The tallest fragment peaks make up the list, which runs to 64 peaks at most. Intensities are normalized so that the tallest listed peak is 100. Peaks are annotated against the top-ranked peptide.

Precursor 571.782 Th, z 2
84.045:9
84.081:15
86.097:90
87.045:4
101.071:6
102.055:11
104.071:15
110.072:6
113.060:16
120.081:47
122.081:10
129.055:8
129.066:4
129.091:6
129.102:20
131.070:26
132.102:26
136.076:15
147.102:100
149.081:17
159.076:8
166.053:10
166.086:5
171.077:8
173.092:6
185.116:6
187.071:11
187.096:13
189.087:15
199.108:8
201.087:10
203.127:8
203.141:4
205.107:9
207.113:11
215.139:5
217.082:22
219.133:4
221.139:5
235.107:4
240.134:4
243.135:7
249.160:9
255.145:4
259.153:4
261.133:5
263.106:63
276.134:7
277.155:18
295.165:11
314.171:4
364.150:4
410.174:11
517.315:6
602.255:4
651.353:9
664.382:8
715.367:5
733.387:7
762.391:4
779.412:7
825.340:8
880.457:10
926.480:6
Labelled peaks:
86.097	immonium L/I
263.106	y2
120.081	immonium F
217.082	b2
84.081	immonium K-NH3
189.087	a2
102.055	y1-CH4SO
410.174	y3
166.053	y1
880.457	b7
651.353	y5
84.045	immonium Q-NH3
199.108	y2-CH4SO
779.412	y6
733.387	b6
101.071	immonium Q
926.480	y7
517.315	internal-FQKI
364.150	b3
762.391	y6-NH3
Potential peptides: {"TDFQKIFPM[Oxidation]": 0.99}
Modifications: oxidation on M9 | Chemical formula: C53H79N11O15S | Monoisotopic mass: 1141.5478 Da | Explained intensity: 43% | Protein's organism: Homo sapiens

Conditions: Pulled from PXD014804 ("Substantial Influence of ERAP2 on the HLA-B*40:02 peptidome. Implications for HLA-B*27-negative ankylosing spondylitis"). Sample species: Homo sapiens. The study asks how the aminopeptidase ERAP2 shapes the peptide repertoire presented by HLA-B*40:02, an MHC class I allele linked to ankylosing spondylitis. HLA-B*40:02-bound peptides from wild-type and CRISPR ERAP2-knockout C1R-B*40:02 transfectant cells were compared by label-free quantitative LC-MS/MS, with three independent preparations per cell line. The sample: strain: HMy2.C1R transfected with HLA-B*40:02; material: B lymphoblastoid cells; extract: HLA class I-bound peptides (W6/32 immunoaffinity, acid elution). Measurement was carried out with no protease digestion. The measurements used Q Exactive as the mass spectrometer and HCD for fragmentation.